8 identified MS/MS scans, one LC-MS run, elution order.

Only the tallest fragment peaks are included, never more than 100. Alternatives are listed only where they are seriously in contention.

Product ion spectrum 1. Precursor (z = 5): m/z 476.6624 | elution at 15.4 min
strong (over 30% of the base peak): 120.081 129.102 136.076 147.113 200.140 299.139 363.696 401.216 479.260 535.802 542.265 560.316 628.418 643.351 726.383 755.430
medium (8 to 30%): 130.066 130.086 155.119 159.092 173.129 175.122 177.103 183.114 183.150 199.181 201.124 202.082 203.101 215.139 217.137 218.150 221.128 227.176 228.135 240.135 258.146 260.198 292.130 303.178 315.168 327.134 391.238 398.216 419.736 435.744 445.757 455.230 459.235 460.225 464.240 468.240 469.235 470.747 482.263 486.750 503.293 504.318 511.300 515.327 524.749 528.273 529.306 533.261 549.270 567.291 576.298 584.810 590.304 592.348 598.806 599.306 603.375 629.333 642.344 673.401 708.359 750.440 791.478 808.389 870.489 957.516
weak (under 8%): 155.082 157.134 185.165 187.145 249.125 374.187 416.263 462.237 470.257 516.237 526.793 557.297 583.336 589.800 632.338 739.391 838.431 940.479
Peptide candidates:
- EKDLHQGFQLLLSNLNKPER | firm
Interpreted peaks:
m/z 120.081: imm F
m/z 175.122: y1
m/z 240.135: b2-H2O
m/z 258.146: b2
m/z 315.168: LSN internal
m/z 401.216: y3
m/z 435.744: y7++
m/z 468.240: b4-H2O
m/z 469.235: b4-NH3
m/z 470.257: y8-H2O++
m/z 470.747: y8-NH3++
m/z 479.260: y8++
m/z 511.300: y4-H2O
m/z 526.793: y9-H2O++
m/z 529.306: y4
m/z 533.261: b9-H2O++
m/z 535.802: y9++
m/z 542.265: b9++
m/z 583.336: y10-H2O++
m/z 589.800: b10-H2O++
m/z 590.304: b10-NH3++
m/z 592.348: y10++
m/z 598.806: b10++
m/z 599.306: b10++ isotope
m/z 643.351: y5
m/z 808.389: b7
m/z 870.489: y7
m/z 940.479: y8-NH3
m/z 957.516: y8

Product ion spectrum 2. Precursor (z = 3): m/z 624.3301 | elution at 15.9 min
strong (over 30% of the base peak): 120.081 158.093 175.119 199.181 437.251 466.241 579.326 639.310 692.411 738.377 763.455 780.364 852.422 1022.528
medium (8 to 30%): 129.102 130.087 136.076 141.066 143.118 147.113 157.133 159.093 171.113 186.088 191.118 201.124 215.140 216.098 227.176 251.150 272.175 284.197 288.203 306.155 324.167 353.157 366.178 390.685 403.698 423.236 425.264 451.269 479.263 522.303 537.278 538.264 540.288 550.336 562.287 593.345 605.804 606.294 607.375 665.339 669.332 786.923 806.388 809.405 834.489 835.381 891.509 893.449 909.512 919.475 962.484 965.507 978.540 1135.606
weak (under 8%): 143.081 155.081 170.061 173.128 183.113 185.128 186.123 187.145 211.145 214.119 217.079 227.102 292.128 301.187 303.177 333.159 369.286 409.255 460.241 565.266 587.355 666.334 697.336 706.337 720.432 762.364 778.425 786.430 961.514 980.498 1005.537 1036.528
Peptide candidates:
- NTHLAQDISQALLYQR | firm
Interpreted peaks:
m/z 136.076: imm Y
m/z 158.093: y1-NH3
m/z 175.119: y1
m/z 216.098: b2
m/z 303.177: y2
m/z 324.167: b6-H2O++
m/z 353.157: b3
m/z 390.685: b7++
m/z 423.236: THLA internal
m/z 466.241: b4
m/z 537.278: b5
m/z 579.326: y4
m/z 665.339: b6
m/z 692.411: y5
m/z 780.364: b7
m/z 891.509: y7
m/z 893.449: b8
m/z 961.514: y8-NH3
m/z 978.540: y8

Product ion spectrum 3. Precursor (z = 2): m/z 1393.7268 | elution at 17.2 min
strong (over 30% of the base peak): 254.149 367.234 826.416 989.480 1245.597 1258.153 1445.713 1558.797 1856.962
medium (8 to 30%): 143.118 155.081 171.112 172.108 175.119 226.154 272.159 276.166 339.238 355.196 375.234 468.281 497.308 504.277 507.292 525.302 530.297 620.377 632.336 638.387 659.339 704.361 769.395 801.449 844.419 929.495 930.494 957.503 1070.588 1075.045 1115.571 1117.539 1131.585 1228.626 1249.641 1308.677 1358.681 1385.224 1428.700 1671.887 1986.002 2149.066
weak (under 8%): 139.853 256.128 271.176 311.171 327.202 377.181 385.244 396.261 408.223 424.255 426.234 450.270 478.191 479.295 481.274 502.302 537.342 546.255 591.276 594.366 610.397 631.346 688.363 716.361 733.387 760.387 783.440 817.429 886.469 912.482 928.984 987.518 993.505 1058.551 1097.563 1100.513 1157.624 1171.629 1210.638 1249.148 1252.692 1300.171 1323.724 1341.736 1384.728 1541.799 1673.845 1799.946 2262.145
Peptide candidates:
- GLTPGVIYEGQLISIQQYGHQEVTR | firm
Interpreted peaks:
m/z 143.118: a2
m/z 155.081: PG internal
m/z 171.112: b2
m/z 175.119: y1
m/z 254.149: b3-H2O
m/z 256.128: TPG internal
m/z 272.159: b3
m/z 276.166: y2
m/z 355.196: TPGV internal
m/z 367.234: PGVI internal
m/z 375.234: y3
m/z 408.223: b5-H2O
m/z 426.234: b5
m/z 478.191: YEGQ internal
m/z 497.308: a6
m/z 504.277: y4
m/z 507.292: b6-H2O
m/z 525.302: b6
m/z 530.297: PGVIY internal
m/z 620.377: b7-H2O
m/z 632.336: y5
m/z 638.387: b7
m/z 659.339: PGVIYE internal
m/z 769.395: y6
m/z 783.440: b8-H2O
m/z 801.449: b8
m/z 826.416: y7
m/z 912.482: b9-H2O
m/z 928.984: y16++
m/z 930.494: b9
m/z 987.518: b10
m/z 989.480: y8
m/z 993.505: y17++
m/z 1075.045: y18++
m/z 1097.563: b11-H2O
m/z 1100.513: y9-NH3
m/z 1115.571: b11
m/z 1117.539: y9
m/z 1131.585: y19++
m/z 1210.638: b12-H2O
m/z 1245.597: y10
m/z 1249.148: y22-H2O++
m/z 1249.641: y22-NH3++
m/z 1258.153: y22++
m/z 1300.171: y23-NH3++
m/z 1308.677: y23++
m/z 1323.724: b13-H2O
m/z 1341.736: b13
m/z 1358.681: y11
m/z 1384.728: p-H2O++
m/z 1385.224: p-NH3++
m/z 1445.713: y12
m/z 1558.797: y13
m/z 1671.887: y14
m/z 1799.946: y15
m/z 1856.962: y16
m/z 1986.002: y17
m/z 2149.066: y18
m/z 2262.145: y19

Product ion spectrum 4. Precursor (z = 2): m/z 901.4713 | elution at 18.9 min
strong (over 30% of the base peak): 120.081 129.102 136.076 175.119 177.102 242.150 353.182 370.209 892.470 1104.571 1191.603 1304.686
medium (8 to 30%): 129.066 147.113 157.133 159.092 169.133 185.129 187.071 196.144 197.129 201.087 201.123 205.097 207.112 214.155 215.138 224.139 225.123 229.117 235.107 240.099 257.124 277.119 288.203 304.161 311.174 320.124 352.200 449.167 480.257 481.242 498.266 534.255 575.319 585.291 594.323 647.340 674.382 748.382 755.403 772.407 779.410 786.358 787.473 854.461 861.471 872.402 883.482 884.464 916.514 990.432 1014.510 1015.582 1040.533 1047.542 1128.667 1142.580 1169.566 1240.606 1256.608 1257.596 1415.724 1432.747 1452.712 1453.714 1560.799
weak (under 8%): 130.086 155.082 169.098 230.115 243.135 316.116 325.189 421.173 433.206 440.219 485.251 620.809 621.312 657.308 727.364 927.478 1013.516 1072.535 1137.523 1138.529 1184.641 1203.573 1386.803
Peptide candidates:
- QLQQLSGWLTLTEER | firm
Interpreted peaks:
m/z 159.092: imm W
m/z 175.119: y1
m/z 197.129: LT-H2O internal
m/z 201.123: LS internal
m/z 214.155: a2
m/z 215.138: LT internal
m/z 224.139: b2-H2O
m/z 225.123: b2-NH3
m/z 242.150: b2
m/z 257.124: QQ internal
m/z 304.161: y2
m/z 352.200: b3-H2O
m/z 353.182: b3-NH3
m/z 370.209: b3
m/z 433.206: y3
m/z 480.257: b4-H2O
m/z 481.242: b4-NH3
m/z 498.266: b4
m/z 534.255: y4
m/z 594.323: b5-NH3
m/z 647.340: y5
m/z 748.382: y6
m/z 755.403: b7
m/z 861.471: y7
m/z 892.470: p-H2O++
m/z 1047.542: y8
m/z 1104.571: y9
m/z 1191.603: y10
m/z 1304.686: y11
m/z 1415.724: y12-NH3
m/z 1432.747: y12
m/z 1560.799: y13

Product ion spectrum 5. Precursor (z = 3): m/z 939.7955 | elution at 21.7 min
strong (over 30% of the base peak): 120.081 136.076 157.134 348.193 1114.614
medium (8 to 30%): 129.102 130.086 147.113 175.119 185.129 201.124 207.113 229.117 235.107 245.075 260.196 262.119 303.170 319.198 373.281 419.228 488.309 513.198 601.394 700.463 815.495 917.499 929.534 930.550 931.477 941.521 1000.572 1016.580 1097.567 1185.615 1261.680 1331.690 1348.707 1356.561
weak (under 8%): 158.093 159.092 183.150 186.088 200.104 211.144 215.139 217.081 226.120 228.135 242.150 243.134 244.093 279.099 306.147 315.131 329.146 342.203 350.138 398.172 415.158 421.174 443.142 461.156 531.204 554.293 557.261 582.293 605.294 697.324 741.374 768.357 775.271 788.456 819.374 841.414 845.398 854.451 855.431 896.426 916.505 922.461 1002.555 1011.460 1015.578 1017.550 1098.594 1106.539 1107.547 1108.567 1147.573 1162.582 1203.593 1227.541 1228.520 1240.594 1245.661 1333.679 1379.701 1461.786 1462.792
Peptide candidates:
- ALYAYDAQDTDELSFNANDVIDIIK | good
Interpreted peaks:
m/z 120.081: imm F
m/z 129.102: y1-H2O
m/z 130.086: y1-NH3
m/z 136.076: imm Y
m/z 147.113: y1
m/z 157.134: a2
m/z 158.093: NA-CO internal
m/z 185.129: b2
m/z 186.088: NA internal
m/z 200.104: AQ internal
m/z 201.124: LS internal
m/z 207.113: YA-CO internal
m/z 215.139: EL-CO internal
m/z 217.081: DT internal
m/z 229.117: ID internal
m/z 235.107: YA internal
m/z 243.134: EL internal
m/z 244.093: QD internal
m/z 245.075: DE internal
m/z 260.196: y2
m/z 262.119: FN internal
m/z 279.099: YD internal
m/z 315.131: DAQ internal
m/z 329.146: NDV internal
m/z 342.203: IDI internal
m/z 348.193: b3
m/z 350.138: AYD internal
m/z 373.281: y3
m/z 398.172: YAY internal
m/z 415.158: NAND internal
m/z 419.228: b4
m/z 421.174: AYDA internal
m/z 461.156: DTDE internal
m/z 488.309: y4
m/z 513.198: YAYD internal
m/z 582.293: b5
m/z 601.394: y5
m/z 697.324: b6
m/z 700.463: y6
m/z 768.357: b7
m/z 815.495: y7
m/z 896.426: b8
m/z 929.534: y8
m/z 1000.572: y9
m/z 1114.614: y10
m/z 1261.680: y11
m/z 1331.690: y12-NH3
m/z 1348.707: y12
m/z 1356.561: b12
m/z 1461.786: y13
m/z 1462.792: y13 isotope

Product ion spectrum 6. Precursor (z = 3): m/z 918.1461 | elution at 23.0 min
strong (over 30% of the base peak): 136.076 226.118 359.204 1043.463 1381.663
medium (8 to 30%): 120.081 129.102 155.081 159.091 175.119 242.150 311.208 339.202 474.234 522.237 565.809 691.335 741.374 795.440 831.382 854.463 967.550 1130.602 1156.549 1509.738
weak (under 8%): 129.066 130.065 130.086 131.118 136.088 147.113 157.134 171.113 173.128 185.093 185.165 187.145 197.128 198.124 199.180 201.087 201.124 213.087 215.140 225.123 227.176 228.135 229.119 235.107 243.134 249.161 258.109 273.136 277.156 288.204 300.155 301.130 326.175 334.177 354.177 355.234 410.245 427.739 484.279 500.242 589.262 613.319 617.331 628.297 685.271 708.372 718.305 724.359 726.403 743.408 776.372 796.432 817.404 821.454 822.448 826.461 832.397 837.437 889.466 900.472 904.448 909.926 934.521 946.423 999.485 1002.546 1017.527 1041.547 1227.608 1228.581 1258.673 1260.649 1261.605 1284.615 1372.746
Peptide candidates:
- LQAGEELLLYLGAPGAIPDLEDDPSR | good
Interpreted peaks:
m/z 129.066: AG internal
m/z 136.076: imm Y
m/z 155.081: PG internal
m/z 171.113: LG internal
m/z 175.119: y1
m/z 185.093: PS internal
m/z 199.180: LL-CO internal
m/z 201.124: DL-CO internal
m/z 213.087: PD internal
m/z 215.140: EL-CO internal
m/z 225.123: b2-NH3
m/z 226.118: GAP internal
m/z 227.176: LL internal
m/z 229.119: DL internal
m/z 242.150: b2
m/z 243.134: EL internal
m/z 249.161: LY-CO internal
m/z 258.109: AGE internal
m/z 277.156: LY internal
m/z 334.177: YLG internal
m/z 339.202: LGAP internal
m/z 359.204: y3
m/z 474.234: y4
m/z 522.237: y9++
m/z 589.262: y5
m/z 628.297: b6
m/z 685.271: PDLEDD internal
m/z 691.335: y13++
m/z 718.305: y6
m/z 724.359: b7-NH3
m/z 741.374: b7
m/z 831.382: y7
m/z 837.437: b8-NH3
m/z 854.463: b8
m/z 946.423: y8
m/z 967.550: b9
m/z 1043.463: y9
m/z 1130.602: b10
m/z 1156.549: y10
m/z 1227.608: y11
m/z 1284.615: y12
m/z 1381.663: y13
m/z 1509.738: y15

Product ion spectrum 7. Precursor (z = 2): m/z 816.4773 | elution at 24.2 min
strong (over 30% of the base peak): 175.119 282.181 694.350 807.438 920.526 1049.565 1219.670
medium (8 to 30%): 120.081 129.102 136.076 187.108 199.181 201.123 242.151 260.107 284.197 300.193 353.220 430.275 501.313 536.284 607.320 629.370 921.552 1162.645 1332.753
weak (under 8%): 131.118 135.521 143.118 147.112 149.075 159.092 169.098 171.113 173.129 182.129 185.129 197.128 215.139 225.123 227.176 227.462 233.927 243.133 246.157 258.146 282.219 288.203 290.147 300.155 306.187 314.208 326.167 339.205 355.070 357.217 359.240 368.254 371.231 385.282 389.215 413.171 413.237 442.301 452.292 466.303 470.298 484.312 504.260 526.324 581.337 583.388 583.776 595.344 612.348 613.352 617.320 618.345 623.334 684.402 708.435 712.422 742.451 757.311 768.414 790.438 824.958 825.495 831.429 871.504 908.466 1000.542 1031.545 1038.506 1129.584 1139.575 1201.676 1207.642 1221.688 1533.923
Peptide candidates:
- VSLLGLEILSAFVDR | good
Interpreted peaks:
m/z 120.081: imm F
m/z 143.118: LG-CO internal
m/z 169.098: b2-H2O
m/z 171.113: LG internal
m/z 173.129: SL-CO internal
m/z 175.119: y1
m/z 187.108: b2
m/z 199.181: LL-CO internal
m/z 201.123: SL internal
m/z 215.139: LE-CO internal
m/z 225.123: LE-H2O internal
m/z 227.176: LL internal
m/z 243.133: LE internal
m/z 282.181: b3-H2O
m/z 284.197: LLG internal
m/z 290.147: y2
m/z 300.155: GLE internal
m/z 300.193: b3
m/z 314.208: SLL internal
m/z 371.231: SLLG internal
m/z 389.215: y3
m/z 413.237: LGLE internal
m/z 442.301: a5
m/z 452.292: b5-H2O
m/z 470.298: b5
m/z 536.284: y4
m/z 583.388: b6
m/z 607.320: y5
m/z 694.350: y6
m/z 712.422: b7
m/z 807.438: y7
m/z 920.526: y8
m/z 1031.545: y9-H2O
m/z 1049.565: y9
m/z 1162.645: y10
m/z 1219.670: y11
m/z 1332.753: y12

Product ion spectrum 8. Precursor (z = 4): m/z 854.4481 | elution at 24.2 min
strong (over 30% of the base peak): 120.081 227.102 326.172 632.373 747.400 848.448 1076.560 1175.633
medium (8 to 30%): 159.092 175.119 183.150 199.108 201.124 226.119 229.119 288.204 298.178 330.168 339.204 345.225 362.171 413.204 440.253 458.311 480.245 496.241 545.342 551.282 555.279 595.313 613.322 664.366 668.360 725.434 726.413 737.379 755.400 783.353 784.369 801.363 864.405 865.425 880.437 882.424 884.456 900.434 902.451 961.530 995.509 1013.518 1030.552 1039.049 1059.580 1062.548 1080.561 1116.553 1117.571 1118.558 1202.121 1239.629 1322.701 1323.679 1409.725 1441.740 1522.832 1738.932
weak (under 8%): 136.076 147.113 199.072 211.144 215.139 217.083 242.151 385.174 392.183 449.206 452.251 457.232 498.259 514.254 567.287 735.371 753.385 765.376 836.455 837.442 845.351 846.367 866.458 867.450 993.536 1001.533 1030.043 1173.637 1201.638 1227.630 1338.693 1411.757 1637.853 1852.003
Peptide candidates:
- ESAPISDTVIPEVPQLTDLSFVDITDSSIGLR | firm
Interpreted peaks:
m/z 120.081: imm F
m/z 175.119: y1
m/z 183.150: PI-CO internal
m/z 199.072: b2-H2O
m/z 199.108: PE-CO internal
m/z 201.124: IS internal
m/z 211.144: PI internal
m/z 215.139: LT internal
m/z 217.083: b2
m/z 226.119: PQ internal
m/z 227.102: PE internal
m/z 229.119: EV internal
m/z 242.151: QL internal
m/z 288.204: y2
m/z 298.178: PIS internal
m/z 326.172: PEV internal
m/z 330.168: LTD internal
m/z 339.204: PQL internal
m/z 345.225: y3
m/z 362.171: FVD internal
m/z 385.174: b4
m/z 413.204: PISD internal
m/z 440.253: PQLT internal
m/z 449.206: SFVD internal
m/z 458.311: y4
m/z 480.245: b5-H2O
m/z 498.259: b5
m/z 514.254: PISDT internal
m/z 545.342: y5
m/z 551.282: PEVPQ internal
m/z 555.279: PQLTD internal
m/z 567.287: b6-H2O
m/z 613.322: PISDTV internal
m/z 632.373: y6
m/z 664.366: PEVPQL internal
m/z 668.360: PQLTDL internal
m/z 747.400: y7
m/z 783.353: b8-H2O
m/z 801.363: b8
m/z 848.448: y8
m/z 882.424: b9-H2O
m/z 900.434: b9
m/z 961.530: y9
m/z 995.509: b10-H2O
m/z 1013.518: b10
m/z 1030.043: y19-H2O++
m/z 1030.552: y19-H2O++ isotope
m/z 1039.049: y19++
m/z 1076.560: y10
m/z 1175.633: y11
m/z 1201.638: y22++
m/z 1239.629: b12
m/z 1322.701: y12
m/z 1338.693: b13
m/z 1409.725: y13
m/z 1522.832: y14
m/z 1637.853: y15
m/z 1852.003: y17

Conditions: Experimental condition: strain: H9c2. Digestion: trypsin. Fragmentation technique: HCD.